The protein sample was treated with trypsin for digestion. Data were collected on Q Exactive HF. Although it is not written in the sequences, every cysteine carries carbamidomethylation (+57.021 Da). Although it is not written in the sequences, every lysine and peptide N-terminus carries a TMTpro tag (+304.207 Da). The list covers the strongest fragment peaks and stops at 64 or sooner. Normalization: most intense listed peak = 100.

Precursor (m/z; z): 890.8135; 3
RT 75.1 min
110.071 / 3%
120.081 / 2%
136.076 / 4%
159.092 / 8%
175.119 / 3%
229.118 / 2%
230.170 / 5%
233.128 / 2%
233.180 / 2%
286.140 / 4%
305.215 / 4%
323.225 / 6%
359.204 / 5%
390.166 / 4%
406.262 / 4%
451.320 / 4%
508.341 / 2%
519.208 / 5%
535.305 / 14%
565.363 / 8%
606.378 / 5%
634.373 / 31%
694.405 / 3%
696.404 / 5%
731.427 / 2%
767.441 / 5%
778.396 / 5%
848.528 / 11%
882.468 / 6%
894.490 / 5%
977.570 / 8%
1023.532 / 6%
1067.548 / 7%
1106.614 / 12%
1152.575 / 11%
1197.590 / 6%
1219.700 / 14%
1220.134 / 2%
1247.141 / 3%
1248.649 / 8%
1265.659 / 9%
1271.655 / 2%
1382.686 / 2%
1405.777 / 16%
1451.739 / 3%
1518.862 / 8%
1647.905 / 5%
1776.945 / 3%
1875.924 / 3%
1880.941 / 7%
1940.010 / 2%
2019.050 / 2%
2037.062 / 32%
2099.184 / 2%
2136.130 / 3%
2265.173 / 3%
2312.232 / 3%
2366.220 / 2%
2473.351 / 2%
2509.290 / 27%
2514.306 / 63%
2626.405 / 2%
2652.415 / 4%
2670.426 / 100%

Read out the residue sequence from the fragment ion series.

Precursor: m/z 890.8135; charge: 3+; neutral mass: 2669.419 Da.

Take water plus a proton (19.018) as the start and read the y series from the C-terminus:
y1 175.119: +156.101 = R
y3 359.204: +184.085 = perhaps P + S (order unknown)
y5 848.528: +489.324 = perhaps G + K(+304.21) (order unknown)
y6 977.570: +129.042 = E
y7 1106.614: +129.044 = E
y8 1219.700: +113.086 = L/I
y9 1405.777: +186.077 = W
y10 1518.862: +113.085 = L/I
y11 1647.905: +129.043 = E
y12 1776.945: +129.040 = E
y13 1940.010: +163.065 = Y
y14 2037.062: +97.052 = P
y15 2136.130: +99.068 = V
y16 2265.173: +129.043 = E
Subtract the last y ion from the whole peptide (MH+): 405.25 = T with the terminal +304.21

b ions: N-terminus first, starting mass one proton (1.007):
b1 406.262: +405.255 = T with the terminal +304.21
b2 535.305: +129.043 = E
b3 634.373: +99.068 = V
b4 731.427: +97.054 = P
b5 894.490: +163.063 = Y
b6 1023.532: +129.042 = E
b7 1152.575: +129.043 = E
b8 1265.659: +113.084 = L/I
b9 1451.739: +186.080 = W
b(n) 2312.232: +860.493 = a gap (residues unknown)
Beyond the last b ion, up to the whole peptide (MH+, less water): 340.18 = a gap (residues unknown)

From these steps alone: TEVPYEELWLEE<gap 489.324><gap 184.085>R. Any L could be I.

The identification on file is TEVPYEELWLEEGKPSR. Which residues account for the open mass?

489.324 = GK(+304.21) (calculated 489.324)
184.085 = PS (calculated 184.085)
Its calculated mass is 2669.420 Da, and the precursor gives 2669.419.

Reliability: confident
Ions assigned:
136.076 → Y immonium
159.092 → W immonium
175.119 → y1
229.118 → internal EV
305.215 → whole tag
359.204 → y3
390.166 → internal PYE
406.262 → b1
519.208 → internal PYEE
535.305 → b2
606.378 → a3
634.373 → b3
731.427 → b4
848.528 → y5
894.490 → b5
977.570 → y6
1023.532 → b6
1106.614 → y7
1152.575 → b7
1219.700 → y8
1265.659 → b8
1405.777 → y9
1451.739 → b9
1518.862 → y10
1647.905 → y11
1776.945 → y12
1940.010 → y13
2019.050 → y14-H2O
2037.062 → y14
2136.130 → y15
2265.173 → y16
2312.232 → b14
2670.426 → parent